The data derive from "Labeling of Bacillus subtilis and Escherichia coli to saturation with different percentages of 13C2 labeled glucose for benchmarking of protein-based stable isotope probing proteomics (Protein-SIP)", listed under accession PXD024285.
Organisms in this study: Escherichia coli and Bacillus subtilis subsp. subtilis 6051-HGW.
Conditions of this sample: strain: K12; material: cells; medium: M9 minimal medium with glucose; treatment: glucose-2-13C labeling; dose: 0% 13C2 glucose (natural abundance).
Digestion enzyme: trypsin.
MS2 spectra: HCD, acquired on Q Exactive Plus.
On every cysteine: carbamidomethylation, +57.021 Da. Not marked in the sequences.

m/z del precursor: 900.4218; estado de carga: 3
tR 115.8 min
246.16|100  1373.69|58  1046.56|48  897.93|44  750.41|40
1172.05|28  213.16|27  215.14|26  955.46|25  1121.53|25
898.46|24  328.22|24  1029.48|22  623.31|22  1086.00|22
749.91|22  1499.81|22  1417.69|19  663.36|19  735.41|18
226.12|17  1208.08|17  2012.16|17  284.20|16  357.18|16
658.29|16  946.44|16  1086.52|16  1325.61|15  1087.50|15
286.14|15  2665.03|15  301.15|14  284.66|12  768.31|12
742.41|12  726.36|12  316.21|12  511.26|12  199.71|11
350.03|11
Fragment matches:
ion	m/z
y2	246.16
b3	286.14
b4	357.18
b6-H2O	511.26
y5	623.31
y16++	897.93
y17-H2O++	946.44
y17++	955.46
y19++	1086.00
y9	1087.50
y20++	1121.53
y21++	1172.05
y11	1325.61
Peptide call: GVEATANFDTGPLTHTVSYDYVDAR
How sure: high
Theoretical neutral mass: 2698.2511 Da
Mass error: -2.8 ppm
Explained intensity: 38%
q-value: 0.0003
Protein match: Vitamin B12 transporter BtuB (btuB, Q8X714)
Protein positions: 483-507
Organism: Escherichia coli
Stretches of unproven order: G1-E3, N7-F8, T10-T14, H15-T16, V17-D20, Y21-D23, A24-R25